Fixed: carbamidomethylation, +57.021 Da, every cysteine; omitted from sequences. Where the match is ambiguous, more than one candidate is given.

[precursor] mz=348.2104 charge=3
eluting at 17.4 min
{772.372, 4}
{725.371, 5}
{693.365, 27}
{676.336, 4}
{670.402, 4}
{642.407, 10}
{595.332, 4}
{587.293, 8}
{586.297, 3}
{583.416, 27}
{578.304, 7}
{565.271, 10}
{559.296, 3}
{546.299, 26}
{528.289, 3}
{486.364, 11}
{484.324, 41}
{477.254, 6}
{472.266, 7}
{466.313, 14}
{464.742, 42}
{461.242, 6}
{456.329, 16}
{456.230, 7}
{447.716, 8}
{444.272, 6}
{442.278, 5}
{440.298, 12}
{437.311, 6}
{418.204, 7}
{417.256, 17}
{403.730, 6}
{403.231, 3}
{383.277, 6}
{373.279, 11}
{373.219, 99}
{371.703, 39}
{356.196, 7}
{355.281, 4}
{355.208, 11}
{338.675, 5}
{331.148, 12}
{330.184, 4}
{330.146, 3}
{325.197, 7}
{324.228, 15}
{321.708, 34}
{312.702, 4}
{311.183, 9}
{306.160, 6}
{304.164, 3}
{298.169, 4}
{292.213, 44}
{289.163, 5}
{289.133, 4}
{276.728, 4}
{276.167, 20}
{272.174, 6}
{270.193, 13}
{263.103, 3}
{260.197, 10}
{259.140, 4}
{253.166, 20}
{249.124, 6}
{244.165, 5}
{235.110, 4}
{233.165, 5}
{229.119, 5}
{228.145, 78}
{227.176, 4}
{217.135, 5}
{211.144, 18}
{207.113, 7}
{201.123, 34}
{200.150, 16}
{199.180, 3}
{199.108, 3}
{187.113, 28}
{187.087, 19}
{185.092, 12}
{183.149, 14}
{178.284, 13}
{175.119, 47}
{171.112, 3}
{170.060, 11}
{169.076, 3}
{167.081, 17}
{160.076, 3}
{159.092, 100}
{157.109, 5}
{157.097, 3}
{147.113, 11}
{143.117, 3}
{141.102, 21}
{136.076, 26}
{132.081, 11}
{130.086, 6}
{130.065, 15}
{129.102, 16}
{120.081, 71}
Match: LRLTWPTR, confident, 99%
Modified residues: none; Formula: C48H79N15O11; Precursor mass error: +1.0 ppm; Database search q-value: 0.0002; Organism: Mus musculus; Residues whose order the peaks leave open: L1-R2
What each peak is: y1 = 175.119 | y2 = 276.167 | y3 = 373.219 | y3++ = 187.113 | y4 = 559.296 | b2 = 270.193 | b3 = 383.277 | b4 = 484.324 | b5 = 670.402 | y1-H2O = 157.109 | y2-NH3 = 259.140 | y3-H2O = 355.208 | y3-NH3 = 356.196 | b2-NH3 = 253.166 | b4-H2O = 466.313 | a3 = 355.281 | a4 = 456.329 | a5 = 642.407 | imm(W) = 159.092

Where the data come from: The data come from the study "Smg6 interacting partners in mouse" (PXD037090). The sample comes from Mus musculus. Sample details: material: chromatoid body from testis; genotype: Smg6 germ-cell conditional knockout (Ngn3-Cre); extract: DDX4 immunoprecipitation (chromatoid body isolation). Cleaved with trypsin. Precursors were fragmented using HCD; instrument: LTQ Orbitrap Elite.